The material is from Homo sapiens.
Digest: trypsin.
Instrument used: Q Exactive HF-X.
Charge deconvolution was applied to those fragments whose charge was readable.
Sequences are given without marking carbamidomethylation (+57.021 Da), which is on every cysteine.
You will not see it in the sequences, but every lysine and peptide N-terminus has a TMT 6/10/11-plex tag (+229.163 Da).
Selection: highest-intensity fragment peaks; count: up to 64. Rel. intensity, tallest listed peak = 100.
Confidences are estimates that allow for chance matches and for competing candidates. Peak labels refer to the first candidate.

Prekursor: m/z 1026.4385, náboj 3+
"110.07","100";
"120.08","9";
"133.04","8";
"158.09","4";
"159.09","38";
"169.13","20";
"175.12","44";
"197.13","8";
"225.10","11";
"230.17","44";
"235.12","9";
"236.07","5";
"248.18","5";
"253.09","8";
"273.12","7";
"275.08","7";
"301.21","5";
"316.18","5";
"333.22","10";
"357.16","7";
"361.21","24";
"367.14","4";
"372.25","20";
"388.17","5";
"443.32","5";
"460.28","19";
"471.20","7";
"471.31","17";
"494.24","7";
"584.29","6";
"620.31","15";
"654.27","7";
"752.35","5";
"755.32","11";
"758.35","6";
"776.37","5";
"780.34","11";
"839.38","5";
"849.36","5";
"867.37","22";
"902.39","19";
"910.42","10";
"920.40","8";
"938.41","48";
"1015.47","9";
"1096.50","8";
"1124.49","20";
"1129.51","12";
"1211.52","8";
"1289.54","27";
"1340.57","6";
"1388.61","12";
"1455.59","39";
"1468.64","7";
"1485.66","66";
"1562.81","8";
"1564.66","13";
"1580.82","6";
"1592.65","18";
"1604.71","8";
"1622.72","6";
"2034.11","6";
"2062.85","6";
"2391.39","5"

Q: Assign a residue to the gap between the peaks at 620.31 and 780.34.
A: Between the peaks lies a gap of 160.03, matching cysteine (C) with carbamidomethylation, for which the residue mass is 160.03.

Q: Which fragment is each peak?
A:
  175.12 y1
  494.24 y4
  654.27 y5
  755.32 y6
  902.39 y7
  1015.47 y8
  1129.51 y9
  1289.54 y10
  1388.61 y11
  1485.66 y12
  1622.72 y13
  361.21 b1
  460.28 b2
  620.31 b3
  780.34 b4
  867.37 b5
  938.41 b6
  1124.49 b7
  1211.52 b8
  1340.57 b9
  1455.59 b10
  1592.65 b11
  2062.85 b15
  158.09 y1-NH3
  273.12 y2-NH3
  1468.64 y12-NH3
  1604.71 y13-H2O
  849.36 b5-H2O
  920.40 b6-H2O
  333.22 a1
  752.35 a4
  839.38 a5
  910.42 a6
  1096.50 a7
  1564.66 a11
  169.13 internal PV-CO
  197.13 internal PV
  225.10 internal DH-CO
  235.12 internal HP
  253.09 internal DH
  275.08 internal CN
  357.16 internal PVC
  388.17 internal CNL
  471.20 internal PVCN
  584.29 internal PVCNL
  110.07 Imm-H
  120.08 Imm-F
  133.04 Imm-C(cam)
  159.09 Imm-W
  230.17 cleaved tag

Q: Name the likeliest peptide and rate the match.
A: MVCCSAWSEDHPVCNLFTCGFDR
Confidence in the match: 0.99
Other contenders: none